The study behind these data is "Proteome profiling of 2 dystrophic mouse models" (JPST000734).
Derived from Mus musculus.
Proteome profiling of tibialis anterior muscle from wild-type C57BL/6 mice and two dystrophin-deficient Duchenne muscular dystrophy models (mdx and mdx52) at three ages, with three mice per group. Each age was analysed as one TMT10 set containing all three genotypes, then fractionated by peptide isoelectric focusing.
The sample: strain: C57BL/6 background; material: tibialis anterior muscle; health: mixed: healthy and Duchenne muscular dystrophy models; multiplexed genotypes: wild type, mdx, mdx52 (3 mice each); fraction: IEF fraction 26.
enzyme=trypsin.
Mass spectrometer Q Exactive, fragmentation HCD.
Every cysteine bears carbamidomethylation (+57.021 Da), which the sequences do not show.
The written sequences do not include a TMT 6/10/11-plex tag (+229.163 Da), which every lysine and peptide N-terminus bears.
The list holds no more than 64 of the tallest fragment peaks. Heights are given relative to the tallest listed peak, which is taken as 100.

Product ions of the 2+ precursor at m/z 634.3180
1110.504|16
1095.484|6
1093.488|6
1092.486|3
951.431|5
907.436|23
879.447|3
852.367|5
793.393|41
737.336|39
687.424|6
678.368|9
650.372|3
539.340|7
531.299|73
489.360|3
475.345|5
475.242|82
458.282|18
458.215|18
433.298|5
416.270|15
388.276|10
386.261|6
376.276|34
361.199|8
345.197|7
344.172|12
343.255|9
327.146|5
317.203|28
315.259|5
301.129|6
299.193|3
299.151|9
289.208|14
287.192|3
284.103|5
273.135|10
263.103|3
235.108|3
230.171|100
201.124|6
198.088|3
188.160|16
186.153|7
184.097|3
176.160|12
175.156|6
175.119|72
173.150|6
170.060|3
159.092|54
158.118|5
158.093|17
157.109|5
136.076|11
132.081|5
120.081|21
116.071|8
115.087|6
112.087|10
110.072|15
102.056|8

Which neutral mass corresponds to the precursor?
Multiplying (m/z − 1.00728) by 2 gives a neutral mass of 1266.621 Da.

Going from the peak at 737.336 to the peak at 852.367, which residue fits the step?
A difference of 115.031 is observed; it matches aspartate (D), residue mass 115.027.

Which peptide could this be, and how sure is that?
1) SVDFDNWR: very strong, 99%

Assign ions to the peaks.
imm. R-NH3 112.087, imm. F 120.081, y1-H2O 157.109, y1-NH3 158.093, imm. W 159.092, y1 175.119, cleaved tag 230.171, internal DF-CO 235.108, internal DF 263.103, internal NW-CO 273.135, a1 289.208, internal NW 301.129, b1 317.203, y2-NH3 344.172, y2 361.199, a2 388.276, b2 416.270, y3-NH3 458.215, y3 475.242, b3 531.299, a4 650.372, b4 678.368, y5 737.336, b5 793.393, y6 852.367, a6 879.447, b6 907.436, y7 951.431

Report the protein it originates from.
Putative protein PTGES3L (Ptges3l, Q9D9A7), residues 101 to 108 (not unique: other genes encoding it, 1).